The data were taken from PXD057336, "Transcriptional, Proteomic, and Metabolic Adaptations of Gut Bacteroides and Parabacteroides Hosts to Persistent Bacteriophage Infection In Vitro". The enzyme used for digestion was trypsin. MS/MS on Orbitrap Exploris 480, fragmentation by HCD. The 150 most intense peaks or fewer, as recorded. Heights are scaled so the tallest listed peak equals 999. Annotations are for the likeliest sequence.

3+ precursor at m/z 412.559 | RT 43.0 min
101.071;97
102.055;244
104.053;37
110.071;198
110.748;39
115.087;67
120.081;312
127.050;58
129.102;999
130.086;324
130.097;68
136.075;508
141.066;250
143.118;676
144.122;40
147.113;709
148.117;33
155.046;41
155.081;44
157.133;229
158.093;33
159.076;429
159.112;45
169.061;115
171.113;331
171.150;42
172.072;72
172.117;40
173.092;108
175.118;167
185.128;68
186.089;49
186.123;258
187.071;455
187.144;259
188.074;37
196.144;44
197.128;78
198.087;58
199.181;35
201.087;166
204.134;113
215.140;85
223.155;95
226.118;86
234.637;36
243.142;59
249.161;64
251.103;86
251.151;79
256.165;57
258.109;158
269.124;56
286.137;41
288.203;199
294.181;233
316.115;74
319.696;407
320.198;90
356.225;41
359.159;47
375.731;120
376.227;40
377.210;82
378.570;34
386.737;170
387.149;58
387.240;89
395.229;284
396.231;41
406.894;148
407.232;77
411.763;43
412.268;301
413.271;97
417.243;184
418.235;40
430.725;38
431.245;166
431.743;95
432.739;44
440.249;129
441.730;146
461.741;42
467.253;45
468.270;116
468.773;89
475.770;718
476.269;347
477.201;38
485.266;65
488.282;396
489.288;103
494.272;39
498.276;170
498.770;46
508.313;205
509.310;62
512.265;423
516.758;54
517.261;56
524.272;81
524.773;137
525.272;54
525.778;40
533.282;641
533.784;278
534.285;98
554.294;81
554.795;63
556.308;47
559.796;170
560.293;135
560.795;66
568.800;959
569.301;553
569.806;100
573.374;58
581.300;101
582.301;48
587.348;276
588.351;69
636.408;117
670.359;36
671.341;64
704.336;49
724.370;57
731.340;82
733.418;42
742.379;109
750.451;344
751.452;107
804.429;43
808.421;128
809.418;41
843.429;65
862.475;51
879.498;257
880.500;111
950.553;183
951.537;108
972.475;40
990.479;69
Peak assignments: 147.113 y1 | 294.181 y2 | 395.229 y3 | 508.313 y4 | 636.408 y5 | 750.451 y6 | 375.731 y6^2 | 879.498 y7 | 440.249 y7^2 | 475.770 y8^2 | 533.282 y9^2 | 568.800 y10^2 | 171.113 b2 | 286.137 b3 | 129.102 y1-H2O | 130.086 y1-NH3 | 733.418 y6-NH3 | 431.245 y7-H2O^2 | 467.253 y8-NH3^2 | 524.272 y9-H2O^2 | 524.773 y9-NH3^2 | 559.796 y10-H2O^2 | 143.118 a2 | 258.109 internal ADA | 316.115 internal DAE | 387.149 internal ADAE | 102.055 Imm-E | 120.081 Imm-F | 144.122 a2+i | 148.117 y1+i | 172.117 b2+i | 396.231 y3+i | 431.743 y7-H2O^2+i | 476.269 y8^2+i | 525.272 y9-NH3^2+i | 525.778 y9-NH3^2+2i | 533.784 y9^2+i | 534.285 y9^2+2i | 560.293 y10-H2O^2+i | 560.795 y10-H2O^2+2i | 569.301 y10^2+i | 569.806 y10^2+2i | 751.452 y6+i | 880.500 y7+i
Suggested sequence: VADAENKITFK, 99%
Chemical formula: C55H90N14O18 | Monoisotopic mass: 1234.6558 Da | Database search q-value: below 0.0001 | Protein match: Uncharacterized protein (DWX27_23685, A0A412NRI9) | Organism: Bacteroides intestinalis | Measured neutral mass: 1234.655 Da | Order not shown by the fragments: none